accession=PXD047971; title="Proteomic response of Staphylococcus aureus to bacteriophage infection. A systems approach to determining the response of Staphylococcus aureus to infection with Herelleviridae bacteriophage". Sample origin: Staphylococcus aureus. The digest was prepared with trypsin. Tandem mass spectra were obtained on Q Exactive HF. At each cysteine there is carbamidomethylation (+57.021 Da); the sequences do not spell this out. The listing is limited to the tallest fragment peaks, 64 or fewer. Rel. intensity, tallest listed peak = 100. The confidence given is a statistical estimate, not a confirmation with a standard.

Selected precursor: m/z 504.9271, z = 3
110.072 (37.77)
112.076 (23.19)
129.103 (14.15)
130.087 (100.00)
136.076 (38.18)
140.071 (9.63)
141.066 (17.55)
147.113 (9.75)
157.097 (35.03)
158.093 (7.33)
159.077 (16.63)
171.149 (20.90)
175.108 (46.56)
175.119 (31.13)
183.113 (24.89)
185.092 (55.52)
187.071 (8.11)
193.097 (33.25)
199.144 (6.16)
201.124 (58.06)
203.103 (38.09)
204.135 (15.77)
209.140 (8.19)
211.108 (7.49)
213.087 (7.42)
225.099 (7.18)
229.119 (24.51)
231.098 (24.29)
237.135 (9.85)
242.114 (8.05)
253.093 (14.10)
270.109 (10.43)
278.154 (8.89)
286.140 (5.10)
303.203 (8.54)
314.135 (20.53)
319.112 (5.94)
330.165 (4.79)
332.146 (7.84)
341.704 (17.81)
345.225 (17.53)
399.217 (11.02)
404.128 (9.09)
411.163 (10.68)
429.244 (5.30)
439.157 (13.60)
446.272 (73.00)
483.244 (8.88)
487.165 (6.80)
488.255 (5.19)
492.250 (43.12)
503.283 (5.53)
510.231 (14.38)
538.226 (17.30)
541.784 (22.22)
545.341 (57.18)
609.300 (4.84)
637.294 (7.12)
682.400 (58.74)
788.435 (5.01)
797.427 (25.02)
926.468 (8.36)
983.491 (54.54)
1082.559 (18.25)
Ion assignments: y1 (175.119) | y3 (345.225) | y4 (446.272) | y5 (545.341) | y6 (682.400) | y6++ (341.704) | y7 (797.427) | y7++ (399.217) | y8 (926.468) | y9 (983.491) | y9++ (492.250) | y10 (1082.559) | y10++ (541.784) | b2 (203.103) | b3 (332.146) | y1-NH3 (158.093) | y4-NH3 (429.244) | y9-H2O++ (483.244) | b2-H2O (185.092) | b3-H2O (314.135) | a2 (175.108) | internal-VG-CO (129.103) | internal-TG-H2O (141.066) | internal-VG (157.097) | internal-TG (159.077) | internal-VV-CO (171.149) | internal-VT-H2O (183.113) | internal-GE (187.071) | internal-VV (199.144) | internal-VT (201.124) | internal-HV-CO (209.140) | internal-EV-H2O (211.108) | internal-TE-H2O (213.087) | internal-DH-CO (225.099) | internal-EV (229.119) | internal-TE (231.098) | internal-HV (237.135) | internal-DH (253.093) | internal-VGE (286.140) | internal-TEV (330.165) | internal-GEDH (439.157) | immonium H (110.072)
Best match: TTEVVGEDHVTGIR, 99%
Molecular formula: C63H105N19O24
Precursor error: +1.0 ppm
Bond coverage: 11 of 13
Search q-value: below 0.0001
Order not shown by the fragments: G12-I13